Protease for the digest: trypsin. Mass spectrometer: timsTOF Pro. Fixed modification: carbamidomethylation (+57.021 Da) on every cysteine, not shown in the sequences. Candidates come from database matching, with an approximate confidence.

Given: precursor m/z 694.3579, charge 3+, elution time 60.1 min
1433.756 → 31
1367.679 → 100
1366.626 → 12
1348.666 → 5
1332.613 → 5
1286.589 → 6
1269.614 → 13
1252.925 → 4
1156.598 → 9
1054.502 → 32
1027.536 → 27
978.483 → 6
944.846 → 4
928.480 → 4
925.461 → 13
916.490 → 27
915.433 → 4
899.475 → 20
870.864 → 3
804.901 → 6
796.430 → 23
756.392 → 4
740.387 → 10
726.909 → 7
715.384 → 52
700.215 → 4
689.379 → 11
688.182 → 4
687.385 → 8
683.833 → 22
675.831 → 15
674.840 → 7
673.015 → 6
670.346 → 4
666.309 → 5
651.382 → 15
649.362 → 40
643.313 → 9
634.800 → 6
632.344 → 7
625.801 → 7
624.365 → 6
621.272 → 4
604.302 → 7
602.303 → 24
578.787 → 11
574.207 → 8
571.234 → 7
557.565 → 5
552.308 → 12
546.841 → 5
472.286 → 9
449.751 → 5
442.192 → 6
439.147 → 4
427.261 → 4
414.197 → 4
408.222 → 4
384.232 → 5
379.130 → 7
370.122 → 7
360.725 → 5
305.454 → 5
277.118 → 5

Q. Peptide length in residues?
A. The peptide is 18 residues long.

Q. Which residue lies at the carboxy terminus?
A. Arginine (R).

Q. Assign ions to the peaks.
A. 552.308: y4, 649.362: y5 +P, 796.430: y6 +F, 925.461: y7 +E, 1054.502: y8 +E, 1269.614: y10 +SQ, 683.833: y11^2 +P, 740.387: y12^2 +L, 384.232: b4, 602.303: b6 +AM(+15.99), 715.384: b7 +L, 899.475: b9 +PS, 1027.536: b10 +Q, 1156.598: b11 +E, 578.787: b11^2, 643.313: b12^2 +E, 632.344: y5-NH3, 1348.666: y11-H2O, 674.840: y11-H2O^2, 804.901: y13-H2O^2, 634.800: b12-NH3^2, 673.015: parent-CH4SO^3, 277.118: EF internal, 442.192: PSQE internal, 571.234: PSQEE internal

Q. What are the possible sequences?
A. RGVAAM(+15.99)LPSQEEFPYTIR (very high, 99%)

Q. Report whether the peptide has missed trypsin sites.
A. 1, namely after R1.

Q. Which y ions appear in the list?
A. y4, y5, y6, y7, y8, y10, y11 and y12.

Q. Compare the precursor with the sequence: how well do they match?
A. m/z (calc) = 694.3543; error = +5.1 ppm.